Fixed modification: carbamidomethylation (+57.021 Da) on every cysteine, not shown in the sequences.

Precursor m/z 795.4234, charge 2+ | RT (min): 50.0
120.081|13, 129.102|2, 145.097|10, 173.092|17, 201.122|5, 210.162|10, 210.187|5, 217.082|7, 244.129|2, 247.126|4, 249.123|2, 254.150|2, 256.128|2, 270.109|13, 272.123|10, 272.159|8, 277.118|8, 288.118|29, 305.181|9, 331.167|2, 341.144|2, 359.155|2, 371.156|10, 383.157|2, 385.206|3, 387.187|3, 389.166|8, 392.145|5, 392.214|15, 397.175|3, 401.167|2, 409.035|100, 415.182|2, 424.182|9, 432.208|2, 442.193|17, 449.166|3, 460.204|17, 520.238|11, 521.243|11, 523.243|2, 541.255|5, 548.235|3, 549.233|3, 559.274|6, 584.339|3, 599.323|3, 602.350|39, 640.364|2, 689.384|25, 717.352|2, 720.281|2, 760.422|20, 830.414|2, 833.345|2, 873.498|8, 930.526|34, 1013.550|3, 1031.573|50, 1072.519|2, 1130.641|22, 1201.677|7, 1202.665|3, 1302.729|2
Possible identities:
1. TADTAVTGLASPLSTGK	near certain
Modified residues: none
Elemental formula: C67H116N18O26
Theoretical neutral mass: 1588.8308 Da
Intensity explained: 64%
Bond coverage: 12 of 16
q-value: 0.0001
Labelled peaks:
120.081|13 = ?, 129.102|2 = y1-H2O, 145.097|10 = a2, 173.092|17 = b2, 201.122|5 = internal VT, 210.162|10 = ?, 210.187|5 = ?, 217.082|7 = internal DT, 244.129|2 = ?, 247.126|4 = ?, 249.123|2 = ?, 254.150|2 = internal TAV-H2O, 256.128|2 = internal ASP, 270.109|13 = b3-H2O, 272.123|10 = ?, 272.159|8 = internal TAV, 277.118|8 = ?, 288.118|29 = b3, 305.181|9 = y3, 331.167|2 = ?, 341.144|2 = ?, 359.155|2 = internal ADTA, 371.156|10 = b4-H2O, 383.157|2 = ?, 385.206|3 = internal SPLS, 387.187|3 = internal DTAV, 389.166|8 = b4, 392.145|5 = ?, 392.214|15 = y4, 397.175|3 = ?, 401.167|2 = ?, 409.035|100 = ?, 415.182|2 = ?, 424.182|9 = ?, 432.208|2 = a5, 442.193|17 = b5-H2O, 449.166|3 = ?, 460.204|17 = b5, 520.238|11 = ?, 521.243|11 = ?, 523.243|2 = ?, 541.255|5 = b6-H2O, 548.235|3 = ?, 549.233|3 = ?, 559.274|6 = b6, 584.339|3 = y6-H2O, 599.323|3 = ?, 602.350|39 = y6, 640.364|2 = ?, 689.384|25 = y7, 717.352|2 = ?, 720.281|2 = ?, 760.422|20 = y8, 830.414|2 = ?, 833.345|2 = ?, 873.498|8 = y9, 930.526|34 = y10, 1013.550|3 = y11-H2O, 1031.573|50 = y11, 1072.519|2 = ?, 1130.641|22 = y12, 1201.677|7 = y13, 1202.665|3 = ?, 1302.729|2 = y14

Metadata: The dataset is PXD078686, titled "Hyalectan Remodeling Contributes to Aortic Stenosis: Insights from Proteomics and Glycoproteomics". Source organism: Homo sapiens. Human aortic valve leaflets from heart transplant donors (controls) and from patients with calcific aortic valve disease, the latter split into noncalcified and calcified regions, were profiled by extracellular matrix proteomics to study hyalectan remodelling. This dataset holds the guanidine hydrochloride (core matrisome) extracts. Experimental condition: material: aortic valve leaflet; extract: 4 M guanidine hydrochloride extract (core matrisome), deglycosylated. Protease used: trypsin. Run on Q Exactive HF, fragmented with HCD.